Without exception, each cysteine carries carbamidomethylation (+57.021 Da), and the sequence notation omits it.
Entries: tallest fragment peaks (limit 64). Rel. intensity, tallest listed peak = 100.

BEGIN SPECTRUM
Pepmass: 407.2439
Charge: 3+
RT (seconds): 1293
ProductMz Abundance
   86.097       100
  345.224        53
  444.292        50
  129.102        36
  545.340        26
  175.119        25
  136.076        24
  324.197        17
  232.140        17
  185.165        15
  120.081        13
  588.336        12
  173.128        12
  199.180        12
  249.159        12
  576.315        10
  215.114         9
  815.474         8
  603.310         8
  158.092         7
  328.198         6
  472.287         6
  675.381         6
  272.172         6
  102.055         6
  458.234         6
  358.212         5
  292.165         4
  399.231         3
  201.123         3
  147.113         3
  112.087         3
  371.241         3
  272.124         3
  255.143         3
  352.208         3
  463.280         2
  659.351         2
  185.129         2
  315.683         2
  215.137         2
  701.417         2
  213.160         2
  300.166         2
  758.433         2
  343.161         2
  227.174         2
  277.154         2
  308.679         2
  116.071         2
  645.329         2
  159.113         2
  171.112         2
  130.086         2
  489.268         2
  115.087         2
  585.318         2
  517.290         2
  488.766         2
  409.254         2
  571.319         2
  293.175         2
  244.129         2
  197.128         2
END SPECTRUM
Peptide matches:
1) LYKGNVTVIGR (99%)
PTMs: none
Elemental formula: C55H94N16O15
Precursor mass error: +1.2 ppm
Bonds covered: 8 of 10
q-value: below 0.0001
Source protein: Argininosuccinate synthase (argG, B8GXL9)
Neutral mass: 1218.710 Da
Stretches of unproven order: L1-Y2, G4-N5
Marked peaks: 175.119 (y1 +R) | 232.140 (y2 +G) | 345.224 (y3 +I) | 444.292 (y4 +V) | 545.340 (y5 +T) | 815.474 (y8 +GNV) | 472.287 (y9++ +K) | 277.154 (b2 +LY) | 576.315 (b5 +KGN) | 675.381 (b6 +V) | 158.092 (y1-NH3) | 215.114 (y2-NH3) | 328.198 (y3-NH3) | 399.231 (y8-H2O++) | 463.280 (y9-H2O++) | 249.159 (a2) | 171.112 (internal IG) | 173.128 (internal VT-CO) | 185.165 (internal VI-CO) | 201.123 (internal VT) | 213.160 (internal VI) | 292.165 (internal YK) | 300.166 (internal KGN) | 86.097 (imm L/I) | 112.087 (imm R-NH3) | 136.076 (imm Y)

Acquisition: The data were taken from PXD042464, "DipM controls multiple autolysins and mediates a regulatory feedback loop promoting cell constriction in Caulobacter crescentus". The material is from Caulobacter vibrioides. Sample conditions: strain: NA1000 derivative; material: cells; extract: anti-FLAG co-immunoprecipitation after formaldehyde crosslinking. Cleaved with trypsin. The instrument in this experiment was Q Exactive Plus; ions were fragmented by HCD.